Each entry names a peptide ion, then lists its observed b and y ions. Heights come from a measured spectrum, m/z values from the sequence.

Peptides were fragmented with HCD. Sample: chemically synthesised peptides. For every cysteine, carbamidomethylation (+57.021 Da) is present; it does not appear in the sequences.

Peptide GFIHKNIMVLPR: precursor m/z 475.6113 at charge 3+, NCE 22
(175.1190; 4.7) [y1]
(205.0972; 7.1) [b2]
(272.1717; 14.1) [y2]
(308.1860; 7.2) [y5^2+]
(385.2558; 25.6) [y3]
(405.7347; 26.7) [b7^2+]
(471.2549; 42.8) [b8^2+]
(484.3242; 82.1) [y4]
(485.7970; 9.9) [y8^2+]
(520.7891; 16.5) [b9^2+]
(554.3264; 45.2) [y9^2+]
(577.3312; 5.3) [b10^2+]
(610.8685; 26.3) [y10^2+]
(615.3647; 42.8) [y5]
(625.8575; 100.0) [b11^2+]
(697.3780; 3.4) [b6]
(810.4621; 8.3) [b7]
(941.5026; 5.7) [b8]

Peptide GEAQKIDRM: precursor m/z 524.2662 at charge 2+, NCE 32
(150.0583; 2.9) [y1]
(187.0713; 65.0) [b2]
(258.1085; 21.5) [b3]
(306.1594; 32.6) [y2]
(331.6863; 8.4) [y5^2+]
(386.1670; 6.8) [b4]
(395.7156; 5.8) [y6^2+]
(421.1864; 30.9) [y3]
(431.2342; 48.8) [y7^2+]
(449.7407; 11.2) [b8^2+]
(495.7555; 7.1) [y8^2+]
(534.2704; 93.1) [y4]
(627.3461; 12.1) [b6]
(662.3654; 100.0) [y5]
(790.4240; 34.8) [y6]
(861.4611; 39.6) [y7]

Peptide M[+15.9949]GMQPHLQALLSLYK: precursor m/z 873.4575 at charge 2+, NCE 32
(147.1128; 67.2) [y1]
(205.0641; 45.3) [b2]
(310.1761; 100.0) [y2]
(336.1046; 93.0) [b3]
(423.2602; 21.9) [y3]
(464.1632; 26.7) [b4]
(505.7310; 41.1) [b9^2+]
(510.2922; 43.6) [y4]
(562.2730; 28.6) [b10^2+]
(593.3531; 13.9) [y10^2+]
(623.3763; 27.1) [y5]
(641.8795; 38.4) [y11^2+]
(698.2749; 17.7) [b6]
(736.4603; 11.4) [y6]
(807.4974; 21.0) [y7]
(935.5560; 20.9) [y8]
(939.4175; 21.1) [b8]
(1010.4547; 22.2) [b9]
(1048.6401; 20.0) [y9]
(1123.5387; 32.2) [b10]
(1185.6990; 14.4) [y10]
(1236.6228; 17.6) [b11]
(1282.7518; 97.2) [y11]

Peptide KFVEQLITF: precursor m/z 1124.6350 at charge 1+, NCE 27
(504.2816; 7.9) [b4]
(632.3402; 13.3) [b5]
(745.4243; 59.3) [b6]
(858.5084; 100.0) [b7]
(959.5560; 39.0) [b8]

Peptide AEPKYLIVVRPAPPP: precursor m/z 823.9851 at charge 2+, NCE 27
(116.0706; 10.1) [y1]
(213.1234; 13.1) [y2]
(310.1761; 38.3) [y3]
(589.2980; 23.4) [b5]
(634.3671; 14.6) [y6]
(723.9452; 100.0) [y13^2+]
(733.4355; 14.9) [y7]
(832.5040; 26.0) [y8]
(945.5880; 31.3) [y9]
(1058.6721; 44.5) [y10]
(1221.7354; 37.9) [y11]
(1337.7939; 14.8) [b12]

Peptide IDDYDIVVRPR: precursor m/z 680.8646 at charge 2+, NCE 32
(175.1190; 12.3) [y1]
(229.1183; 12.7) [b2]
(272.1717; 21.0) [y2]
(313.7085; 4.8) [y5^2+]
(344.1452; 26.2) [b3]
(370.2505; 80.3) [y6^2+]
(427.7640; 6.5) [y7^2+]
(428.2728; 11.2) [y3]
(507.2086; 5.2) [b4]
(509.2956; 88.9) [y8^2+]
(527.3412; 13.8) [y4]
(545.2824; 0.8) [b9^2+]
(566.8091; 100.0) [y9^2+]
(622.2355; 18.8) [b5]
(624.3226; 18.6) [y10^2+]
(626.4097; 18.0) [y5]
(735.3196; 3.5) [b6]
(739.4937; 13.0) [y6]
(834.3880; 1.5) [b7]
(854.5207; 12.4) [y7]
(933.4564; 0.7) [b8]
(1017.5840; 4.2) [y8]
(1089.5575; 6.7) [b9]
(1132.6110; 4.1) [y9]
(1186.6102; 2.7) [b10]
(1247.6378; 3.9) [y10]

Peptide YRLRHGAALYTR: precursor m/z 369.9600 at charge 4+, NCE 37
(175.1190; 57.9) [y1]
(220.1186; 2.9) [y3^2+]
(242.8101; 4.8) [b5^3+]
(261.8173; 3.5) [b6^3+]
(276.1666; 88.5) [y2]
(295.1821; 4.8) [b4^2+]
(320.1717; 5.5) [b2]
(347.6978; 1.8) [y6^2+]
(363.7115; 9.6) [b5^2+]
(392.2223; 51.5) [b6^2+]
(427.7408; 76.1) [b7^2+]
(433.2558; 2.1) [b3]
(439.2299; 100.0) [y3]
(463.2594; 33.7) [b8^2+]
(519.8014; 1.7) [b9^2+]
(552.3140; 11.6) [y4]
(589.3569; 8.5) [b4]
(623.3511; 2.2) [y5]
(783.4373; 2.3) [b6]
(854.4744; 3.0) [b7]
(925.5115; 2.3) [b8]

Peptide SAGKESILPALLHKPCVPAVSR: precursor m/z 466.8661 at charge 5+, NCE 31
(159.0764; 13.5) [b2]
(175.1190; 6.3) [y1]
(216.0979; 1.3) [b3]
(262.1510; 6.8) [y2]
(265.1583; 38.5) [y5^2+]
(280.6374; 0.7) [b6^2+]
(337.1794; 1.3) [b7^2+]
(344.1928; 2.8) [b4]
(361.2194; 15.6) [y3]
(384.2098; 2.0) [y10^3+]
(393.7214; 0.9) [b8^2+]
(421.9045; 1.6) [y11^3+]
(432.2565; 25.8) [y4]
(442.2478; 1.5) [b9^2+]
(443.2342; 11.3) [y8^2+]
(459.5992; 3.2) [y12^3+]
(473.2354; 6.4) [b5]
(483.2783; 4.8) [y13^3+]
(507.2817; 11.2) [y9^2+]
(515.6292; 54.6) [y14^3+]
(529.3093; 100.0) [y5]
(534.3084; 1.0) [b11^2+]
(553.3239; 5.6) [y15^3+]
(560.2675; 17.0) [b6]
(568.3151; 2.8) [b16^3+]
(575.8111; 18.5) [y10^2+]
(628.3777; 9.7) [y6]
(632.3531; 13.3) [y11^2+]
(673.3515; 38.4) [b7]
(688.8952; 16.4) [y12^2+]
(690.3907; 2.3) [b20^3+]
(724.4138; 15.5) [y13^2+]
(772.9401; 19.9) [y14^2+]
(786.4356; 6.0) [b8]
(788.4083; 3.6) [y7]
(829.4822; 1.8) [y15^2+]
(885.4611; 38.1) [y8]
(954.5255; 1.1) [b10]
(1013.5561; 4.8) [y9]
(1150.6150; 1.8) [y10]